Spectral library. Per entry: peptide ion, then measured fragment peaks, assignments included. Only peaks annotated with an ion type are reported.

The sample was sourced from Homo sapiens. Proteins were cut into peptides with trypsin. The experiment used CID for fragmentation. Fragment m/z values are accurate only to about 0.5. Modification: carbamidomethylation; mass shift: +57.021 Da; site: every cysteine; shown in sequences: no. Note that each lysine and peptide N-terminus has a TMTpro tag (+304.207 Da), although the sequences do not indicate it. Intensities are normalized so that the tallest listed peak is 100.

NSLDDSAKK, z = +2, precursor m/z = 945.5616
451.45 14 y1+
521.49 22 y4++
578.99 16 y5++
591.55 6 a3+
619.56 12 b3+
706.60 8 a4+
720.59 11 b8++
734.49 49 b4+
736.71 7 y8++
832.59 5 b5-NH3+
849.63 86 b5+
850.66 11 b5+ isotope
883.82 22 y2+
919.50 5 b6-NH3+
936.93 44 p-H2O++
954.80 6 y3+
1007.68 11 b7+
1041.89 100 y4+
1042.82 8 y4+ isotope
1156.98 64 y5+
1272.11 13 y6+
1440.12 17 b8+
1472.10 11 y8+
Reliability: firm